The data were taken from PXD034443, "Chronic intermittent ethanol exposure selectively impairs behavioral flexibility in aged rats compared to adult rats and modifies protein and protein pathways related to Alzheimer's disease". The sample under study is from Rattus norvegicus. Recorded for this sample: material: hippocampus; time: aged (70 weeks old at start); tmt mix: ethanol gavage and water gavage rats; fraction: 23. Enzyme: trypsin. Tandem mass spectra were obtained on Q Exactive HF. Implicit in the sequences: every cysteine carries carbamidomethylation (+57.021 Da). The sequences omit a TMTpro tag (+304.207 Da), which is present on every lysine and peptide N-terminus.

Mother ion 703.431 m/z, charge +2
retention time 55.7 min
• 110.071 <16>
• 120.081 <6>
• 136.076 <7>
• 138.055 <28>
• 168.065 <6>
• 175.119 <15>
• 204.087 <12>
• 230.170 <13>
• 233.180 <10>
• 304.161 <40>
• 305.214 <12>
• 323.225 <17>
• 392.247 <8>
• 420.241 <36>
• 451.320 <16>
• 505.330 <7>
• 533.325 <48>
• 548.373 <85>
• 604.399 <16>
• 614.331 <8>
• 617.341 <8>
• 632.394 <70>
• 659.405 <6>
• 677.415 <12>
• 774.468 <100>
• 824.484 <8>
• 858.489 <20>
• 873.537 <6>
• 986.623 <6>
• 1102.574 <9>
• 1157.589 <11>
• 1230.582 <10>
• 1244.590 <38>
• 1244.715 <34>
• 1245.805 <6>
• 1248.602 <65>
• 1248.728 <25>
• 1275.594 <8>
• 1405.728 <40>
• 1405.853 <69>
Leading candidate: LDVPEPK
ID confidence: 0.50
Competing matches: DLVPEPK (prob. 0.45)
Interpreted peaks, taking the likeliest candidate: y1 (451.32) | y2 (548.37) | y3 (677.42) | y4 (774.47) | y5 (873.54) | b2 (533.33) | b3 (632.39) | b5 (858.49) | y3-H2O (659.41) | a2 (505.33) | a3 (604.40) | parent (1405.85) | tag ion (305.21)